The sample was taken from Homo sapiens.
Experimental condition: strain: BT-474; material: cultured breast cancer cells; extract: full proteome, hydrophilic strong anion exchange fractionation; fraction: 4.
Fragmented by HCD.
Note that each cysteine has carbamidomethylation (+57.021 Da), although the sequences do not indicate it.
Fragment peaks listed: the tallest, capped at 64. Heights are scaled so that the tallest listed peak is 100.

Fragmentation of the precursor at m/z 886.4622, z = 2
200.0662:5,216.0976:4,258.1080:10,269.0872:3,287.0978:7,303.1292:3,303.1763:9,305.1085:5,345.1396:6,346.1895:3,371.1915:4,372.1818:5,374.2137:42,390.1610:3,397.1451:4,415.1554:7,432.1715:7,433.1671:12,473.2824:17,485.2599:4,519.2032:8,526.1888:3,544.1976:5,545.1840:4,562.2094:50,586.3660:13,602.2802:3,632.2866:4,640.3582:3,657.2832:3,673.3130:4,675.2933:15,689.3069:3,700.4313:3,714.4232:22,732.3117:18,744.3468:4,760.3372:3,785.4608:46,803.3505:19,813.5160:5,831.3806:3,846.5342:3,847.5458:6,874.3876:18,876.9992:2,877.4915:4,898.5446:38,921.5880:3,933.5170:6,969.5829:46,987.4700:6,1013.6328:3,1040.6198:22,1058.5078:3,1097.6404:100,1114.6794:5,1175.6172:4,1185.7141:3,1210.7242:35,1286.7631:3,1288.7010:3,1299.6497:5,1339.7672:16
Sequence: [Carbamyl]-SSSQELGAALAQLVAQR, confident
Elemental formula: C73H126N24O27
Error: -7.1 ppm
Intensity explained: 85%
Bond coverage: 13 of 16
From protein: 6-phosphogluconolactonase (PGLS, O95336)
Protein positions: 13-29
Order taken from the database: S1-S3, Q16-R17
Explained peaks:
200.0662:5 (b2-H2O),216.0976:4 (internal SQ),258.1080:10 (internal QE),269.0872:3 (unknown),287.0978:7 (b3-H2O),303.1292:3 (internal SSQ),303.1763:9 (y2),305.1085:5 (b3),345.1396:6 (internal SQE),346.1895:3 (unknown),371.1915:4 (internal QEL),372.1818:5 (unknown),374.2137:42 (y3),390.1610:3 (unknown),397.1451:4 (unknown),415.1554:7 (b4-H2O),432.1715:7 (internal SSQE),433.1671:12 (b4),473.2824:17 (y4),485.2599:4 (unknown),519.2032:8 (unknown),526.1888:3 (unknown),544.1976:5 (b5-H2O),545.1840:4 (b5-NH3),562.2094:50 (b5),586.3660:13 (y5),602.2802:3 (unknown),632.2866:4 (unknown),640.3582:3 (unknown),657.2832:3 (b6-H2O),673.3130:4 (unknown),675.2933:15 (b6),689.3069:3 (unknown),700.4313:3 (unknown),714.4232:22 (y6),732.3117:18 (b7),744.3468:4 (unknown),760.3372:3 (unknown),785.4608:46 (y7),803.3505:19 (b8),813.5160:5 (unknown),831.3806:3 (unknown),846.5342:3 (unknown),847.5458:6 (unknown),874.3876:18 (b9),876.9992:2 (unknown),877.4915:4 (unknown),898.5446:38 (y8),921.5880:3 (unknown),933.5170:6 (unknown),969.5829:46 (y9),987.4700:6 (b10),1013.6328:3 (unknown),1040.6198:22 (y10),1058.5078:3 (b11),1097.6404:100 (y11),1114.6794:5 (unknown),1175.6172:4 (unknown),1185.7141:3 (unknown),1210.7242:35 (y12),1286.7631:3 (unknown),1288.7010:3 (unknown),1299.6497:5 (b13),1339.7672:16 (y13)